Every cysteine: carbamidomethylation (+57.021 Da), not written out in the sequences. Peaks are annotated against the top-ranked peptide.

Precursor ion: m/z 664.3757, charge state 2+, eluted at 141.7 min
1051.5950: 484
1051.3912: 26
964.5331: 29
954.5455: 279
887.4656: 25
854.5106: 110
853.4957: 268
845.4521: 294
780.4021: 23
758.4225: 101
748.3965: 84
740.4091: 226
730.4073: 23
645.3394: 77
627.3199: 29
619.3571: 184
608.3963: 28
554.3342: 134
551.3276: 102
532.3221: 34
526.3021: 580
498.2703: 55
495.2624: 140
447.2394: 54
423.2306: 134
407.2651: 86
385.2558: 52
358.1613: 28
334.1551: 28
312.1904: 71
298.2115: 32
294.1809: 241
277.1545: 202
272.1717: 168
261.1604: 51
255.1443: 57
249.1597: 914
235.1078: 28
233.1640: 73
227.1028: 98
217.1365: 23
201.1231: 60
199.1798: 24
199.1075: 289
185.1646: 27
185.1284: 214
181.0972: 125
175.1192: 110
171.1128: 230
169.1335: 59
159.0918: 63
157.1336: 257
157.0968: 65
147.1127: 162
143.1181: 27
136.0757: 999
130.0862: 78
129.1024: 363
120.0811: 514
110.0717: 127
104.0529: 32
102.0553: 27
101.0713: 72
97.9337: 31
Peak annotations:
  120.0811 imm(F)
  129.1024 y1-H2O
  130.0862 y1-NH3
  136.0757 imm(Y)
  147.1127 y1
  159.0918 imm(W)
  171.1128 internal-PT-CO
  181.0972 internal-PT-H2O
  199.1075 internal-PT
  233.1640 internal-FL-CO
  249.1597 a2
  261.1604 internal-FL
  277.1545 b2
  294.1809 y2
  312.1904 internal-PTL
  334.1551 internal-WF
  407.2651 y3
  447.2394 internal-LWF
  498.2703 internal-PTLW
  526.3021 y8++
  554.3342 y4
  645.3394 internal-PTLWF
  740.4091 y5
  758.4225 internal-PTLWFL
  853.4957 y6
  954.5455 y7
  1051.5950 y8
Assignment: IYPTLWFLFK
Est. probability: 99%
Modified residues: none; Chemical formula: C71H98N12O13; Monoisotopic mass: 1326.7376 Da; Precursor mass error: -0.6 ppm; Cleavages seen: 8 of 9; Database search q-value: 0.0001; Species: Nematostella vectensis; Order not fixed by the main ion series: I1-Y2

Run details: The sample comes from Nematostella vectensis. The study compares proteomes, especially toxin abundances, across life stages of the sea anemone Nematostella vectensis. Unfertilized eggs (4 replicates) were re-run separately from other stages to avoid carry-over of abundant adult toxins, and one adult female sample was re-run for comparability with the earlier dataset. Digest: trypsin. How were the spectra acquired? On Q Exactive, using HCD.